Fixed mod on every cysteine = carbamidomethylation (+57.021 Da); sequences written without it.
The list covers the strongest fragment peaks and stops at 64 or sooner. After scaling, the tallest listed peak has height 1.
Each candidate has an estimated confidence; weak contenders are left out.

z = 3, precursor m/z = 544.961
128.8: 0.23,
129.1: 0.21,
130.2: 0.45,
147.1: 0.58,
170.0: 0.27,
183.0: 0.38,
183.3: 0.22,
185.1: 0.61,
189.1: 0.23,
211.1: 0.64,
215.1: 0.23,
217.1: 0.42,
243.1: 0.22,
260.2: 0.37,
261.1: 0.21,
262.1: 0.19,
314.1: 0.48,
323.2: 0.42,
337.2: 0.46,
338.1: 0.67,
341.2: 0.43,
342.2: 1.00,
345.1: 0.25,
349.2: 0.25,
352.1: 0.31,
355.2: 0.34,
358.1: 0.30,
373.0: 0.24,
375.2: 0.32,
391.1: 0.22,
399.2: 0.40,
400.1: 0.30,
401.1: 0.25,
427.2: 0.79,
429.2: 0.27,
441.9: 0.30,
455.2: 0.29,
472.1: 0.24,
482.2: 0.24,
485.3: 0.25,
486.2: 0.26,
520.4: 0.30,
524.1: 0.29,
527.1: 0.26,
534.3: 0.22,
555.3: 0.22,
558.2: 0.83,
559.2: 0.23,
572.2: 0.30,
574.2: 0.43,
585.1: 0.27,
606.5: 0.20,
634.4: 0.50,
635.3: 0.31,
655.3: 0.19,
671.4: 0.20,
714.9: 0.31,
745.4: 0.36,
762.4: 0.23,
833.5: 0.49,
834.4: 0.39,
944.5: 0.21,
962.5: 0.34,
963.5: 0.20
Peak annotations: 147.1 = y1, 260.2 = y2, 520.4 = y4, 634.4 = y5, 762.4 = y6, 833.5 = y7, 962.5 = y8, 482.2 = y8++, 217.1 = b2, 314.1 = b3, 427.2 = b4, 558.2 = b5, 671.4 = b6, 129.1 = y1-H2O, 944.5 = y8-H2O, 189.1 = a2, 559.2 = b5 13C, 963.5 = y8 13C
Rank 1: TDPIMIEAQNFIIK 0.99
Formula: C74H121N17O22S
Backbone bonds with an ion: 11 of 13
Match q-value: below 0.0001
Order not fixed by the main ion series: T1-D2, F11-I12

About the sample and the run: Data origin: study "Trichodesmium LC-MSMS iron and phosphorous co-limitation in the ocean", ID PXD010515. The sample under study is from Trichodesmium erythraeum IMS101. Experimental condition: strain: IMS101. Digestion was done with trypsin. The mass spectrometer was Orbitrap Fusion. Fragments were measured at unit resolution, so match them within 0.5 m/z.